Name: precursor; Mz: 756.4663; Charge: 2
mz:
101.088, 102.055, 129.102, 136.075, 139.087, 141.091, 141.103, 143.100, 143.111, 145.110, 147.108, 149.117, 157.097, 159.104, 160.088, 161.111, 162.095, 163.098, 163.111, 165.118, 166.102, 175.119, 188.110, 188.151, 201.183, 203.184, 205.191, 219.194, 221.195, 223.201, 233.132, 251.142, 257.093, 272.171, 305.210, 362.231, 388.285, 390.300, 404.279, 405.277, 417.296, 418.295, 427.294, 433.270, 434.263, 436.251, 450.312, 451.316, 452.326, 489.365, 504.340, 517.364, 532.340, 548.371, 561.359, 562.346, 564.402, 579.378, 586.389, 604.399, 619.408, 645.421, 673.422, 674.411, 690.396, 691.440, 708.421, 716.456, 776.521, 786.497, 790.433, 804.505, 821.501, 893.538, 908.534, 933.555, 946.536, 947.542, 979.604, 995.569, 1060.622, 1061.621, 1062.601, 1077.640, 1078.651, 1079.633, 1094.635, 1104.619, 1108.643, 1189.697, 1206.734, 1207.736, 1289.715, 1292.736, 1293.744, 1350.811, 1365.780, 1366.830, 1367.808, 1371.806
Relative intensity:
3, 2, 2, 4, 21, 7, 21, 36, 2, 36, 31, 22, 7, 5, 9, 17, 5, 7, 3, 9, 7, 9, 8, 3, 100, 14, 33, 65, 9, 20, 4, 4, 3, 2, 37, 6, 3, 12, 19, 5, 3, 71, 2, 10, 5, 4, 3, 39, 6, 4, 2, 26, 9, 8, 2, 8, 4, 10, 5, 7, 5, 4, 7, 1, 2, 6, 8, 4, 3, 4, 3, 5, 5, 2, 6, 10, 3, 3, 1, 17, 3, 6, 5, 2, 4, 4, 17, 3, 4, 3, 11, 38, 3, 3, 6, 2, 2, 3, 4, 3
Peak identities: 451.32 is y1 +K[+304.2054]; 579.38 is y2 +Q; 708.42 is y3 +E; 821.50 is y4 +L; 908.53 is y5 +S; 995.57 is y6 +S; 1094.64 is y7 +V; 418.30 is b1 +[+304.2054]-I; 517.36 is b2 +V; 604.40 is b3 +S; 691.44 is b4 +S; 804.51 is b5 +L; 933.56 is b6 +E; 1061.62 is b7 +Q; 562.35 is y2-NH3; 690.40 is y3-H2O; 586.39 is b3-H2O; 673.42 is b4-H2O; 786.50 is b5-H2O; 390.30 is a1; 489.37 is a2; 776.52 is a5; 102.06 is immonium E; 305.21 is cleaved tag
Top candidate: [+304.2054]-IVSSLEQK[+304.2054] [0.95]; else [+304.2054]-VISSIEQK[+304.2054] [0.05]
Precursor error: +0.0 ppm; Bond coverage: 7 of 7; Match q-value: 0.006

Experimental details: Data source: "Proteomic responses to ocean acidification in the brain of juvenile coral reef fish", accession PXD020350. Source organism: Acanthochromis polyacanthus. Conditions of this sample: material: whole brain; time: juvenile, 5 weeks old; extract: protein, tryptic peptides, SCX fractionated; mixed channels: control and elevated CO2 (short-term, long-term, inter-generational) for sensitive and tolerant parental phenotypes. Proteins were cut into peptides with trypsin. Mass spectrometer used: Q Exactive HF.